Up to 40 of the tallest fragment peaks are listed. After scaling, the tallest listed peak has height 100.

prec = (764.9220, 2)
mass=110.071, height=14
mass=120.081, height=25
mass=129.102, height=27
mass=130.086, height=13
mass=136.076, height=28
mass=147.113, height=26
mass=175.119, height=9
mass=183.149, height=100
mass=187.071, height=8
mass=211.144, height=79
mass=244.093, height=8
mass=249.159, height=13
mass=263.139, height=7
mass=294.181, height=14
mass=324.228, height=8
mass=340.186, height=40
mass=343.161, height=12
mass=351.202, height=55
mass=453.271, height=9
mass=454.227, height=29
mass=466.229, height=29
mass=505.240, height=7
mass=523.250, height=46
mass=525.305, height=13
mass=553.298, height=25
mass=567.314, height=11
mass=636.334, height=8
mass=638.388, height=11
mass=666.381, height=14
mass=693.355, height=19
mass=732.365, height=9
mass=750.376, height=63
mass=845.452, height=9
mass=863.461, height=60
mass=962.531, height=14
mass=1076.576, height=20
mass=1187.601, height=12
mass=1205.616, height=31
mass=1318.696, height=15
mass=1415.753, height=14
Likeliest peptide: IPIENVLGGIGN(deam)GFK (0.99)
Modified residues: deamidation on N12
Elemental formula: C70H113N17O21
Theoretical neutral mass: 1527.8297 Da
Matched intensity: 88%
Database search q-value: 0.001
Order taken from the database: none
Assignments: 120.081 (Imm-F), 129.102 (y1-H2O), 130.086 (y1-NH3), 147.113 (y1), 183.149 (a2), 211.144 (b2), 244.093 (int(EN)), 294.181 (y2), 324.228 (b3), 340.186 (int(PIE)), 343.161 (int(ENV)), 351.202 (y3), 453.271 (b4), 454.227 (int(PIEN)), 466.229 (y4), 523.250 (y5), 553.298 (int(PIENV)), 567.314 (b5), 636.334 (y6), 638.388 (a6), 666.381 (b6), 693.355 (y7), 750.376 (y8), 863.461 (y9), 962.531 (y10), 1076.576 (y11), 1187.601 (y12-H2O), 1205.616 (y12), 1318.696 (y13), 1415.753 (y14)

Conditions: The study covers Spodoptera frugiperda and Trichoplusia ni. Proteolysis: trypsin. Processing: isotope clusters collapsed and converted to charge 1; other peaks left as measured.